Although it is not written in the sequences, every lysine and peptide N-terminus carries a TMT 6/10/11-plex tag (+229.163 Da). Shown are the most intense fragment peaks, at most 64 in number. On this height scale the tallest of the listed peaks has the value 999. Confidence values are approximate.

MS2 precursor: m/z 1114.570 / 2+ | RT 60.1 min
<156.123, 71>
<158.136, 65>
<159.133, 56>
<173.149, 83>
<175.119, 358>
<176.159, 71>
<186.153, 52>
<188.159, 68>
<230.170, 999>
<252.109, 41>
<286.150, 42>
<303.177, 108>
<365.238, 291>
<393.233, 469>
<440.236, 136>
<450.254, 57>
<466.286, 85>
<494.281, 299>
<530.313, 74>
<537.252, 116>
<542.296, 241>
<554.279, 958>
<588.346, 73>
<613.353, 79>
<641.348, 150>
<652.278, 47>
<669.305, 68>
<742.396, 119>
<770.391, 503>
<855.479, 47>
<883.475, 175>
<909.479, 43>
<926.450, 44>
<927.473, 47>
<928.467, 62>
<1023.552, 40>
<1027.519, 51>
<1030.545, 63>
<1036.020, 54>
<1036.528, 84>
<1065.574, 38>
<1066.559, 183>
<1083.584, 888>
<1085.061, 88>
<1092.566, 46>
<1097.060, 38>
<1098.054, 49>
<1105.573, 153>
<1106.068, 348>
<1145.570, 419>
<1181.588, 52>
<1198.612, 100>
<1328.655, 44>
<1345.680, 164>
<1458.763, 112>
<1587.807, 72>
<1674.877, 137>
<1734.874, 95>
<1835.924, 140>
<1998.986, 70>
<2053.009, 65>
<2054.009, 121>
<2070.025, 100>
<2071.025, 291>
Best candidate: YTFEIFDGKDNHQR
Certainty: very strong, 99%
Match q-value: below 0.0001
Ion assignments:
- y1, 175.119
- intact tag, 230.170
- internal-NH, 252.109
- y2-NH3, 286.150
- y2, 303.177
- a1, 365.238
- b1, 393.233
- y3, 440.236
- a2, 466.286
- b2, 494.281
- internal-DGK, 530.313
- y4-NH3, 537.252
- y7++, 542.296
- y4, 554.279
- a3, 613.353
- b3, 641.348
- y5-NH3, 652.278
- y5, 669.305
- a4, 742.396
- b4, 770.391
- a5, 855.479
- b5, 883.475
- b13++, 1027.519
- b6, 1030.545
- y7-H2O, 1065.574
- y7-NH3, 1066.559
- y7, 1083.584
- p-H2O++, 1105.573
- p-NH3++, 1106.068
- b7, 1145.570
- y8-NH3, 1181.588
- y8, 1198.612
- y9-NH3, 1328.655
- y9, 1345.680
- y10, 1458.763
- y11, 1587.807
- b10, 1674.877
- y12, 1734.874
- y13, 1835.924

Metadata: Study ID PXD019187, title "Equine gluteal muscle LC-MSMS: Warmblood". Organism: Equus caballus. The proteins were cleaved with trypsin. MS instrument: Q Exactive HF.